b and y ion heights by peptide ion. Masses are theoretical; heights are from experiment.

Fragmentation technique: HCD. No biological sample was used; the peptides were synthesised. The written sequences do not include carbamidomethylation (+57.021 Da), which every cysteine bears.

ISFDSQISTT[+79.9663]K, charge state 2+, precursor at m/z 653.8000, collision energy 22
[147.113, 50] y1+,
[201.123, 690] b2+,
[328.127, 40] y2+,
[348.192, 40] b3+,
[429.174, 80] y3+,
[463.219, 210] b4+,
[516.207, 590] y4+,
[550.251, 100] b5+,
[553.742, 890] y9++,
[597.258, 320] y10++,
[629.291, 220] y5+,
[678.309, 150] b6+,
[757.349, 60] y6+,
[791.393, 190] b7+,
[844.381, 470] y7+,
[878.425, 30] b8+,
[959.408, 560] y8+,
[1106.477, 1000] y9+,
[1193.509, 710] y10+

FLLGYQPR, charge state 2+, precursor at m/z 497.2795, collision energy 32
[175.119, 10] y1+,
[261.160, 280] b2+,
[272.172, 70] y2+,
[367.203, 20] y6++,
[400.230, 40] y3+,
[563.294, 90] y4+,
[620.315, 610] y5+,
[733.399, 1000] y6+,
[846.483, 70] y7+

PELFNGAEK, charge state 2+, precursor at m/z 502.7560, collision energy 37
[147.113, 260] y1+,
[227.103, 1000] b2+,
[276.155, 220] y2+,
[340.187, 250] b3+,
[347.193, 140] y3+,
[404.214, 420] y4+,
[487.255, 60] b4+,
[518.257, 440] y5+,
[601.298, 10] b5+,
[658.320, 20] b6+,
[665.325, 510] y6+,
[778.409, 600] y7+,
[907.452, 440] y8+

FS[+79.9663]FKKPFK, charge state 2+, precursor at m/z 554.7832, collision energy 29
[147.113, 520] y1+,
[294.181, 200] y2+,
[315.074, 90] b2+,
[391.234, 1000] y3+,
[397.750, 180] y6++,
[481.249, 50] y7++,
[519.329, 510] y4+,
[647.424, 480] y5+,
[794.492, 240] y6+

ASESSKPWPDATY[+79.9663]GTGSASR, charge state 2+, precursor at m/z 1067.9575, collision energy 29
[288.119, 40] b3+,
[375.151, 30] b4+,
[462.183, 60] b5+,
[477.242, 40] y5+,
[590.278, 190] b6+,
[773.322, 60] y14++,
[837.370, 140] y15++,
[873.410, 250] b8+,
[878.340, 40] y8+,
[880.886, 50] y16++,
[924.402, 210] y17++,
[1050.425, 310] y10+,
[1085.490, 170] b10+,
[1165.452, 40] y11+,
[1262.505, 650] y12+,
[1448.584, 60] y13+,
[1545.637, 1000] y14+

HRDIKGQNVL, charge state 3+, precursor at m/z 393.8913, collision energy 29
[132.102, 463] y1+,
[205.101, 60] b3++,
[231.170, 60] y2+,
[261.643, 15] b4++,
[294.167, 60] b2+,
[325.690, 60] b5++,
[354.201, 30] b6++,
[409.194, 209] b3+,
[418.230, 388] b7++,
[475.252, 1000] b8++,
[522.278, 224] b4+,
[524.786, 328] b9++,
[650.373, 104] b5+,
[707.395, 15] b6+,
[835.453, 45] b7+

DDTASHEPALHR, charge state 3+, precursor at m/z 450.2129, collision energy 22
[175.119, 30] y1+,
[213.135, 20] y3++,
[231.061, 320] b2+,
[297.180, 150] y5++,
[312.178, 70] y2+,
[332.109, 70] b3+,
[425.262, 90] y3+,
[427.170, 10] b8++,
[430.230, 90] y7++,
[473.746, 280] y8++,
[496.299, 40] y4+,
[509.265, 450] y9++,
[559.789, 1000] y10++,
[593.352, 240] y5+,
[617.302, 100] y11++,
[722.394, 50] y6+,
[756.279, 50] b7+,
[924.369, 20] b9+

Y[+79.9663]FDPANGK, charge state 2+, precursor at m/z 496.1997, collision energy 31
[147.113, 110] y1+,
[204.134, 100] y2+,
[243.637, 20] y5++,
[301.151, 60] y6++,
[318.177, 150] y3+,
[389.214, 90] y4+,
[391.105, 270] b2+,
[486.267, 1000] y5+,
[506.132, 40] b3+,
[601.294, 400] y6+

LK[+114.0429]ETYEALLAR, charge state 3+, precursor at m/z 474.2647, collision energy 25
[175.119, 110] y1+,
[180.124, 20] y3++,
[236.666, 100] y4++,
[246.156, 340] y2+,
[272.184, 40] y5++,
[356.229, 60] b2+,
[359.240, 940] y3+,
[418.237, 30] y7++,
[439.716, 130] b6++,
[472.324, 710] y4+,
[475.235, 80] b7++,
[485.272, 60] b3+,
[543.361, 1000] y5+,
[586.320, 250] b4+,
[672.404, 300] y6+,
[749.383, 390] b5+,
[878.425, 350] b6+,
[949.463, 400] b7+,
[1062.547, 80] b8+

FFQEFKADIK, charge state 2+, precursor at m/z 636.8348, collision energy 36
[147.113, 670] y1+,
[260.197, 1000] y2+,
[295.144, 250] b2+,
[375.224, 110] y3+,
[423.203, 160] b3+,
[446.261, 290] y4+,
[489.766, 30] y8++,
[552.245, 160] b4+,
[563.301, 90] y9++,
[574.356, 230] y5+,
[699.314, 40] b5+,
[721.424, 350] y6+,
[850.467, 370] y7+,
[898.446, 50] b7+,
[978.525, 250] y8+,
[1013.473, 190] b8+,
[1125.594, 60] y9+,
[1126.557, 40] b9+

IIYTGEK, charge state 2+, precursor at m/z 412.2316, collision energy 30
[147.113, 140] y1+,
[227.175, 120] b2+,
[276.155, 40] y2+,
[333.177, 270] y3+,
[434.225, 280] y4+,
[597.288, 1000] y5+,
[710.372, 340] y6+